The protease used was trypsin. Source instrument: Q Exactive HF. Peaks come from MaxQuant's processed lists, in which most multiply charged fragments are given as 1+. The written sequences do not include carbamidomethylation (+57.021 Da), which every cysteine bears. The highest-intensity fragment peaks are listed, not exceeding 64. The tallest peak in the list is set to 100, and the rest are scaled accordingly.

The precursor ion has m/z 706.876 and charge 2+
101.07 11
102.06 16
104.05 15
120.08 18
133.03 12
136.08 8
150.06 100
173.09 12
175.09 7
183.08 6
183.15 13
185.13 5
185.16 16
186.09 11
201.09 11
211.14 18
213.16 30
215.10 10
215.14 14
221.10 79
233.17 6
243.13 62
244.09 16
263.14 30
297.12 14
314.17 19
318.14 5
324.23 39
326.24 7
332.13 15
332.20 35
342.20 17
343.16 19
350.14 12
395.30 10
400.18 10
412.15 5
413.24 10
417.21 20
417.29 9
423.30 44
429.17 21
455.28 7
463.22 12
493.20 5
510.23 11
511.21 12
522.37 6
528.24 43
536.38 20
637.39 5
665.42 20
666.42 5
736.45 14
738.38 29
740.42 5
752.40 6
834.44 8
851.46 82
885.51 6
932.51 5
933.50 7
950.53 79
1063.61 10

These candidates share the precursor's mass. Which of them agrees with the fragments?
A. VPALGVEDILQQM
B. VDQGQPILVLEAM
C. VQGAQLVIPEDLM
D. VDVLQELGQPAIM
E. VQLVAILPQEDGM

Choose B, VDQGQPILVLEAM. For the b and y ions, the match counts are 1 for A, 13 for B, 2 for C, 4 for D and 1 for E.

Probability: 99%
Marked peaks: imm(Q) 101.07; imm(E) 102.06; imm(M) 104.05; y1 150.06; internal-EA-CO 173.09; internal-EA-H2O 183.08; internal-PI-CO 183.15; internal-LV-CO 185.16; internal-QG 186.09; internal-EA 201.09; internal-PI 211.14; internal-LV 213.16; b2 215.10; internal-LE-CO 215.14; y2 221.10; internal-LE 243.13; internal-DQ 244.09; internal-LEA 314.17; internal-PIL 324.23; internal-ILV 326.24; y3-H2O 332.13; internal-VLE 342.20; b3 343.16; y3 350.14; b4 400.18; internal-VLEA 413.24; internal-PILV 423.30; internal-DQGQ 429.17; internal-LVLE 455.28; y4 463.22; b5-H2O 510.23; b5-NH3 511.21; b5 528.24; internal-PILVL 536.38; internal-PILVLE 665.42; b7 738.38; b8-NH3 834.44; b8 851.46; y8 885.51; b9-NH3 933.50; b9 950.53; b10 1063.61